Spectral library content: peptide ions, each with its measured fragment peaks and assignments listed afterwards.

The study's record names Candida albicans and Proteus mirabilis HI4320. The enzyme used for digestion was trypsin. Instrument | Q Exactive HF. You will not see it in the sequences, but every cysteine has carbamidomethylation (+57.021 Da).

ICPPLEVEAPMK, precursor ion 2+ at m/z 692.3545
120.081   0.22
122.254   0.05
126.054   0.05
127.422   0.06
129.102   0.36 y1-H2O
130.086   0.16 y1-NH3
130.096   0.06
131.118   0.66
133.042   0.21 imm C(cam)
136.075   0.11
147.113   0.22 y1
152.055   0.09
157.133   0.12
158.092   0.09
171.113   0.06
171.149   1.00
175.119   0.28
183.148   0.16
185.165   0.10
187.144   0.29
199.144   0.75
201.105   0.11
211.144   0.10
215.139   0.10
216.945   0.09
232.111   0.09
246.127   0.14 a2
257.094   0.17
274.121   0.28 b2
286.153   0.07
294.180   0.11
313.233   0.06
340.185   0.08
343.146   0.06
358.876   0.06
375.205   0.22 y3
384.631   0.06
433.216   0.08
437.236   0.11
446.240   0.18 y4
507.266   0.27 y9++
536.307   0.13
555.611   0.06
606.121   0.06
624.357   0.13
638.306   0.52
665.351   0.16
708.377   0.07
736.385   0.22
753.342   0.08
803.392   0.10 y7
810.352   0.32
911.401   0.45
913.392   0.07
1013.527   0.08 y9
1071.430   0.36
1073.420   0.07
1110.578   0.15 y10
1184.512   0.26
How sure: high, 99%

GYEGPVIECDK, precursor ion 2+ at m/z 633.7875
120.081   0.04
127.087   0.05 int(GP-CO)
129.102   0.52 y1-H2O
130.087   0.11 y1-NH3
136.076   0.90 imm Y
143.081   0.05
147.113   0.16 y1
155.081   0.10 int(GP)
157.133   0.31
158.092   0.04
169.061   0.04 int(EG-H2O)
169.133   0.18 int(PV-CO)
174.055   0.04
175.118   0.12
183.112   0.04
183.150   0.07
185.128   0.12
187.072   0.06 int(EG)
187.144   0.10
193.097   1.00 a2
197.128   0.13 int(PV)
201.087   0.07
211.144   0.03
212.103   0.07
215.140   0.10 int(IE-CO)
215.806   0.06
218.149   0.05
221.092   0.17 b2
226.118   0.09
226.156   0.06
243.133   0.06 int(IE)
254.150   0.08 int(GPV)
258.108   0.04
262.139   0.10 y2
266.114   0.07
276.166   0.61
302.805   0.09
307.144   0.04
323.134   0.05
337.186   0.15
340.161   0.07
365.183   0.04
383.190   0.04 int(EGPV)
404.158   0.04 y3-H2O
422.167   0.25 y3
448.216   0.04
468.220   0.08
468.287   0.03
485.305   0.09
533.203   0.11 y4-H2O
550.258   0.05
551.211   0.22 y4
565.264   0.04
567.295   0.07
650.326   0.04
664.296   0.32 y5
763.376   0.05
765.338   0.04
766.345   0.06
779.320   0.06
860.418   0.09 y7
892.393   0.05
917.437   0.09 y8
952.416   0.06
How sure: high, 99%

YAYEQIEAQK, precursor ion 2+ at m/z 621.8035
120.081   0.02
129.066   0.03
129.102   0.11 y1-H2O
130.086   0.05 y1-NH3
136.076   1.00 imm Y
142.123   0.04
145.097   0.02
147.113   0.08 y1
152.056   0.02
152.107   0.02
156.076   0.02
162.091   0.02
173.092   0.04 int(EA-CO)
175.119   0.03
183.077   0.02 int(EA-H2O)
187.144   0.04
197.128   0.06
200.103   0.04 int(AQ)
201.087   0.04 int(EA)
204.135   0.02
207.113   0.30 a2
214.155   0.02 int(QI-CO)
215.138   0.03 int(IE-CO)
225.124   0.02 int(IE-H2O)
226.119   0.04
235.107   0.12 b2
240.099   0.04 int(EQ-H2O)
240.135   0.02
242.151   0.02 int(QI)
243.134   0.04 int(IE)
249.123   0.02
257.162   0.03 y2-H2O
258.108   0.04 int(EQ)
258.145   0.05 y2-NH3
260.197   0.02
265.118   0.07 int(YE-CO)
266.161   0.02
275.172   0.03 y2
283.140   0.02
284.172   0.03
293.114   0.06 int(YE)
302.135   0.02
311.135   0.02
311.172   0.02
314.174   0.03
346.208   0.11 y3
353.188   0.03
354.164   0.02
371.192   0.03 int(EQI)
421.171   0.06 int(YEQ)
424.220   0.02
425.203   0.02
429.245   0.11
442.228   0.02 int(QIEA)
457.244   0.03 y4-H2O
475.251   0.09 y4
482.228   0.02
542.326   0.02
588.336   0.04 y5
698.387   0.02 y6-H2O
699.369   0.04 y6-NH3
716.396   0.03 y6
845.438   0.04 y7
1008.498   0.03 y8
How sure: high, 99%

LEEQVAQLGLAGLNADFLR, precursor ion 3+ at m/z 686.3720
120.081   0.49 imm F
136.076   0.31
143.117   0.58 int(VA-CO)
167.320   0.28
171.112   0.50 int(VA)
175.119   0.90 y1
177.099   0.21
214.118   0.24
215.139   0.26 a2
231.113   0.43
233.164   0.39
243.133   0.31 b2
261.120   0.34
284.193   0.29 int(LGL)
285.657   0.24
435.268   0.80 y3
524.781   0.26
550.293   0.32 y4
621.338   0.24 y5
735.375   0.74 y6
844.449   0.67
848.450   0.34 y7
857.505   0.33
905.477   1.00 y8
943.497   0.41
967.365   0.24
976.517   0.48 y9
1146.609   0.31 y11
1377.831   0.27
1922.878   0.25
2034.717   0.31
How sure: high, 99%

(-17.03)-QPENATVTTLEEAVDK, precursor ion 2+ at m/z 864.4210
120.081   0.49
129.102   1.00 y1-H2O
130.086   0.21 y1-NH3
136.075   0.13
147.113   0.31 y1
159.113   0.21
175.119   0.18
181.061   0.17
181.097   0.31 a2
187.107   0.29
197.128   0.13
199.070   0.14
201.123   0.10
203.102   0.22
209.092   0.51 b2
215.103   0.18
215.139   0.19
216.098   0.12
225.196   0.16
226.082   0.23
226.119   0.14
231.097   0.64
232.140   0.23
242.185   0.10
244.093   0.20
262.139   0.42 y2
269.123   0.11
330.165   0.21
331.200   0.11
338.134   0.25 b3
361.211   0.18 y3
362.168   0.11
363.130   0.17
407.156   0.31
424.183   0.17 a4
432.247   0.31 y4
452.178   0.32 b4
474.269   0.15
523.214   0.76 b5
554.281   0.12
561.291   0.16 y5
589.225   0.30
606.252   0.24 b6-H2O
607.240   0.19 b6-NH3
627.296   0.14
688.400   0.19
690.327   0.11 y6
714.419   0.11
801.472   0.17
803.416   0.14 y7
853.417   0.11
904.462   0.13 y8
982.465   0.12
1005.509   0.33 y9
1028.613   0.13
1029.593   0.11
1104.578   0.14 y10
1143.635   0.14
1205.627   0.11 y11
1206.605   0.11
1214.671   0.17
1284.567   0.14
1299.721   0.10
1486.761   0.32
How sure: high, 99%

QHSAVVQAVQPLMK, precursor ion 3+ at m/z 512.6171
120.081   0.15
129.102   0.28 y1-H2O
130.087   0.18 y1-NH3
136.076   0.29
143.118   0.18
147.112   0.24 y1
158.093   0.13
169.133   0.13
171.114   0.08
171.149   1.00
173.129   0.09
175.119   0.59
176.125   0.09
183.149   0.23
185.166   0.26
197.129   0.10
199.144   0.82
208.109   0.09
211.144   0.37
216.437   0.20
220.119   0.10
221.103   0.16
225.098   0.09
228.135   0.28
248.114   0.26 b2-H2O
249.098   0.33 b2-NH3
260.145   0.08 y2-H2O
266.125   0.19 b2
270.182   0.09 int(AVV)
278.154   0.46 y2
282.146   0.08
294.181   0.11
298.213   0.13
299.173   0.13 int(VQA)
299.213   0.09
318.119   0.10
336.129   0.18 b3-NH3
374.166   0.10
377.219   0.10
389.157   0.25
391.240   0.09 y3
406.184   0.26 b4-H2O
407.167   0.43 b4-NH3
424.193   0.26 b4
478.243   0.23
488.291   0.77 y4
495.264   0.12
505.253   0.39 b5-H2O
506.238   0.24 b5-NH3
507.253   0.08
523.263   0.57 b5
571.002   0.08
598.337   0.19
599.321   0.24 y5-NH3
604.322   0.10 b6-H2O
611.279   0.41
612.282   0.49
622.334   0.19 b6
680.441   0.09
724.355   0.16
725.370   0.40
786.458   0.14 y7
823.421   0.12
824.431   0.56
How sure: high, 99%